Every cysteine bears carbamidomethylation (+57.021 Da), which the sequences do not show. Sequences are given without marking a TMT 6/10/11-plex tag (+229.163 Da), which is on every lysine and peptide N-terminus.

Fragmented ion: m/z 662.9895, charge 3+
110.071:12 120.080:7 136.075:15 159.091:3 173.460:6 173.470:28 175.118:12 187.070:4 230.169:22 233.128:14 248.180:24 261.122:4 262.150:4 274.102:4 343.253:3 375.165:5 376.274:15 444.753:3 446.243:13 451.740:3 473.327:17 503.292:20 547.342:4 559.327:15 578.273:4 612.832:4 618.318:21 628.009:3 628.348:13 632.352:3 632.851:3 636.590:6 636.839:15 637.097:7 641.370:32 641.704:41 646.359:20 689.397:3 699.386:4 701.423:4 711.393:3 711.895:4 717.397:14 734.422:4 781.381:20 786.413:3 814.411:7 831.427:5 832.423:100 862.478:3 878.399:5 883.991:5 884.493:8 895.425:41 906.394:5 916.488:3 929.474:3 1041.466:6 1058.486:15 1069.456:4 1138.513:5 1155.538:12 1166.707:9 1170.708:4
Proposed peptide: SELSADPYNYDLQSR
Estimated confidence: secure, 99%
Monoisotopic mass: 1985.9533 Da; Matched intensity: 58%; Backbone bonds with an ion: 12 of 14; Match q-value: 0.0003; Source protein: Zinc finger domain-containing protein (CTHT_0030290, G0S3Q9); Order taken from the database: S1-E2, L12-Q13
Interpreted peaks: Y immonium 136.075, y1 175.118, int(AD) 187.070, tag ion 230.169, int(PY-28) 233.128, int(PY) 261.122, y2 262.150, int(SAD) 274.102, int(PYN) 375.165, b2 446.243, y4 503.292, b3 559.327, y9(2+) 578.273, y5 618.318, b4-18 628.348, b4 646.359, a5 689.397, b5-18 699.386, b5 717.397, y6 781.381, b6-18 814.411, b6 832.423, y7-17 878.399, y7 895.425, b7 929.474, y8-17 1041.466, y8 1058.486, y9-17 1138.513, y9 1155.538

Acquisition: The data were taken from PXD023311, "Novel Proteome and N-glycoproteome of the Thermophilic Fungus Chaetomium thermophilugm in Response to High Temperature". Organism of origin: Thermochaetoides thermophila. Recorded for this sample: strain: CGMCC 3.17990; material: mycelium; medium: CCM medium; time: 3 days growth; temperature: 30, 50 and 55 °C mixed in one TMT set; fraction: 7. The digestion used trypsin. The fragmentation method was HCD, and the measurements were made on Q Exactive Plus.